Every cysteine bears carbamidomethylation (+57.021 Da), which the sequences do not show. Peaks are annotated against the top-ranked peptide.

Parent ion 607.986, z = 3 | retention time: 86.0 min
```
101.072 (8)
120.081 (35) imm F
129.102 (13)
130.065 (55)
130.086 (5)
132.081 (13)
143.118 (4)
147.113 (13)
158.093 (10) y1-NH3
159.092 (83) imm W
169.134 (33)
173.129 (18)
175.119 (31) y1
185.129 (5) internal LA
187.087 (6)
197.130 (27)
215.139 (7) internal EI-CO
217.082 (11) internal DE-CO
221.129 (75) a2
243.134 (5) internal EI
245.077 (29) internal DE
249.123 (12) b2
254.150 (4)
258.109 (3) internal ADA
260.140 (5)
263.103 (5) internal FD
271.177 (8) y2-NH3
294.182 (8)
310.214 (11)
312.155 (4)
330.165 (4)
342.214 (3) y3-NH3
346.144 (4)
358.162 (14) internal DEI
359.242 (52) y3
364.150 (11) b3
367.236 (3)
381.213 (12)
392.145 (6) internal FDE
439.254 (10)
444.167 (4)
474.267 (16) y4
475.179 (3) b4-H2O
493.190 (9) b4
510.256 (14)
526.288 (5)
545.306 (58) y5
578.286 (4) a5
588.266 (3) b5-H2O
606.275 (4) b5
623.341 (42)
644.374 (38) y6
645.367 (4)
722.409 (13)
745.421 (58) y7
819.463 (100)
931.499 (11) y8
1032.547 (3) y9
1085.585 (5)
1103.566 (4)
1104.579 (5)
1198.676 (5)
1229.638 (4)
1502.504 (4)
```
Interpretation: TFDEILATWTVADALR (almost certain, 99%)
Modifications: none
Calculated monoisotopic mass: 1820.9309 Da
Backbone bonds with an ion: 12 of 15
Order not shown by the fragments: T1-F2, L6-A7, A14-L15

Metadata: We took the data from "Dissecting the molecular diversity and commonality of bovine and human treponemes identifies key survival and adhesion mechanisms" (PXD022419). Conditions of this sample: material: cell pellet. The peptides result from digestion with trypsin. Acquired on Q Exactive.